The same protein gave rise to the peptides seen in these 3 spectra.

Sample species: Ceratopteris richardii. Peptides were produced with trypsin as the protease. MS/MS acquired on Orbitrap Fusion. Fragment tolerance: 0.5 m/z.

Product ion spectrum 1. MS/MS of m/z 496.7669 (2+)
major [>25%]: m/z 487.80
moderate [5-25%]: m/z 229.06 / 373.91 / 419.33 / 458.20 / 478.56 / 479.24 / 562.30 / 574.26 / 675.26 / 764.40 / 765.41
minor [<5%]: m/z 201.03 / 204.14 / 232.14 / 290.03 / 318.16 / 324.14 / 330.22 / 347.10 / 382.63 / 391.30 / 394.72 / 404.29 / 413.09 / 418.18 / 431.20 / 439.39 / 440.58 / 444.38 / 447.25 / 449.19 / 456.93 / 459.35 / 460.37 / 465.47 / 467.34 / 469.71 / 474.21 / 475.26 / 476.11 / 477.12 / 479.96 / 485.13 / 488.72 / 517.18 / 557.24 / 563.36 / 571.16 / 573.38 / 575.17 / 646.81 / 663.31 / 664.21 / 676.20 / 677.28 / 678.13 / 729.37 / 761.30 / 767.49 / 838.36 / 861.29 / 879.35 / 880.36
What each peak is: y6 at 562.30, y7 +T at 663.31, y8 +T at 764.40, y9 +D at 879.35, b2 +ID at 229.06, b4-H2O at 413.09, p-H2O^2 at 487.80, y6 isotope at 563.36, y7 isotope at 664.21, y8 isotope at 765.41
Plausible peptides:
1. IDTTGTSIGK (high)

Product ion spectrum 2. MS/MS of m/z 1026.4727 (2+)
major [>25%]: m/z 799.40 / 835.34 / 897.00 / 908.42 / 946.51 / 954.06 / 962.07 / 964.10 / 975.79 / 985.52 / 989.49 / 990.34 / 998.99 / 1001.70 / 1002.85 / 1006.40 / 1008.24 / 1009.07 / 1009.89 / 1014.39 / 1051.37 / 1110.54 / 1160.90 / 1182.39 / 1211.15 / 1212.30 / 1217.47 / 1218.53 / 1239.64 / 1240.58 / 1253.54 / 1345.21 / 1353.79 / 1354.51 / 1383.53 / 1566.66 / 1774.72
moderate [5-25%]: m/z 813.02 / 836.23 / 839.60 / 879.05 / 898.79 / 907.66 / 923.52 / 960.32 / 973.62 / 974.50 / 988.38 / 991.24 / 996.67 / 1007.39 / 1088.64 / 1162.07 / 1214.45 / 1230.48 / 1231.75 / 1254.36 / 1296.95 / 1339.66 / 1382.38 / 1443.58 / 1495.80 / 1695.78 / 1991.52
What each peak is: y7 at 835.34, y9 +SE at 1051.37, y10 +M at 1182.39, y11 +A at 1253.54, y12 +E at 1382.38, y14 +AL at 1566.66, y15 +E at 1695.78, b7 at 799.40, b10 +AMS at 1088.64, b11 +E at 1217.47, b13 +PE at 1443.58, b16 +AME at 1774.72, y7 isotope at 836.23, b11 isotope at 1218.53, y11 isotope at 1254.36
Plausible peptides:
1. KVEEALEAMSEPEAMEMK (high)

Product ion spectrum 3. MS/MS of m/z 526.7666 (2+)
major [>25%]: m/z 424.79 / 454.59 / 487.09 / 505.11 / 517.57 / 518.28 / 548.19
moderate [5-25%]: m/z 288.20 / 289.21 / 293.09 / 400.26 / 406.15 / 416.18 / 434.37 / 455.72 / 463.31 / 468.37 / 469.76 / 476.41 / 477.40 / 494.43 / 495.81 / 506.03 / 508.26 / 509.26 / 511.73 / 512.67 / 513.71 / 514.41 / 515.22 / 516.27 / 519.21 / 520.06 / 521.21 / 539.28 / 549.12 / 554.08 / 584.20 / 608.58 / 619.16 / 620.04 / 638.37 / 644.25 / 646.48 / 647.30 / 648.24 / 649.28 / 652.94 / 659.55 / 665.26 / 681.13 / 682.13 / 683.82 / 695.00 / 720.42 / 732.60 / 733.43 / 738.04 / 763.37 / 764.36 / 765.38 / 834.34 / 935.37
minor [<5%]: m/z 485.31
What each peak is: y4 at 434.37, y6 +GG at 548.19, y7 +V at 647.30, b2 +YE at 293.09, b3 +I at 406.15, b4 +V at 505.11, b6 +GG at 619.16, b7 +T at 720.42, b8 +N at 834.34, b9 +T at 935.37, y4-H2O at 416.18, b4-H2O at 487.09, p-H2O^2 at 517.57, b4 isotope at 506.03, y6 isotope at 549.12, b6 isotope at 620.04, y7 isotope at 648.24
Plausible peptides:
1. YEIVGGTNTV (high)

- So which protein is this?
  glycine--tRNA ligase (KP509_20G009400, A0A8T2SFW8).

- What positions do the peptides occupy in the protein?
  KVEEALEAMSEPEAMEMK (471-488), IDTTGTSIGK (609-618), YEIVGGTNTV (678-687).

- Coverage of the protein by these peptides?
  38 of 687 amino acid residues (6%).